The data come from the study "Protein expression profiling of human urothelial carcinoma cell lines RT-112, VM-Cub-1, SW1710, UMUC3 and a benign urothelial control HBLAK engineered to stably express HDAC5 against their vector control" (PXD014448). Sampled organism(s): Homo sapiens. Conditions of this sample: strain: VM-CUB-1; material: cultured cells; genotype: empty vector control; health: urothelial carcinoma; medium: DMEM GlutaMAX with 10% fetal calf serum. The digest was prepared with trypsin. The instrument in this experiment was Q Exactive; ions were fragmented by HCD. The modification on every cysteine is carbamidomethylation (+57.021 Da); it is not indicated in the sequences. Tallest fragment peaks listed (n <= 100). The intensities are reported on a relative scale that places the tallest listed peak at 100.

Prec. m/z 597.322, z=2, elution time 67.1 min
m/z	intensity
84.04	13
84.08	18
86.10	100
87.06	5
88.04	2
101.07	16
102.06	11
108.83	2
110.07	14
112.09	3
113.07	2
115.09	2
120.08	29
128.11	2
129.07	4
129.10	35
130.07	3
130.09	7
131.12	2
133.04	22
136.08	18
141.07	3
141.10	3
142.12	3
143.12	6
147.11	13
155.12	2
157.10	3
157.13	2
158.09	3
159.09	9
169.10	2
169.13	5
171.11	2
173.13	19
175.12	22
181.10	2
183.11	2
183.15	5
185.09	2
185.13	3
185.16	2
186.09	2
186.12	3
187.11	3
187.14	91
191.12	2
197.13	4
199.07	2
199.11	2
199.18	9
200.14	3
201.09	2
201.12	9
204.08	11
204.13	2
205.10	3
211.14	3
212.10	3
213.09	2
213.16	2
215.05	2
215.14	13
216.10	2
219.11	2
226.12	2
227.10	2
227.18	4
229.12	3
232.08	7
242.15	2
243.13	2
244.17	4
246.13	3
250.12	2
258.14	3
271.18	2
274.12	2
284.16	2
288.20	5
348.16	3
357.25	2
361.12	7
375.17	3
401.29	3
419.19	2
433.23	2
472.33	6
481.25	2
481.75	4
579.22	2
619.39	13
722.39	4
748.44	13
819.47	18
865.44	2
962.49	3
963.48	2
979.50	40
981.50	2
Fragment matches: 175.12 y1, 288.20 y2, 401.29 y3, 472.33 y4, 619.39 y5, 748.44 y6, 819.47 y7, 979.50 y8, 215.14 b2, 375.17 b3, 158.09 y1-17, 271.18 y2-17, 481.25 y8-18^2, 197.13 b2-18, 187.14 a2, 157.13 int AI-28, 185.13 int AI, 191.12 int FA-28, 199.18 int IL-28, 201.09 int AE, 204.08 int CA-28, 219.11 int FA, 227.18 int IL, 232.08 int CA, 246.13 int IC-28, 274.12 int IC, 348.16 int AEF, 361.12 int CAE, 419.19 int AEFA, 84.04 imm(E-18), 86.10 imm(L/I), 102.06 imm(E), 112.09 imm(R-17), 120.08 imm(F), 133.04 imm(C(cam))
Rank 1: TICAEFAILR (confidence 99%)
Matched intensity: 61%
Bonds covered: 8 of 9
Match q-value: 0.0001
Source protein: U5 small nuclear ribonucleoprotein 200 kDa helicase (SNRNP200, O75643)
Location: 1357-1366
Organism: Homo sapiens
Measured neutral mass: 1192.629 Da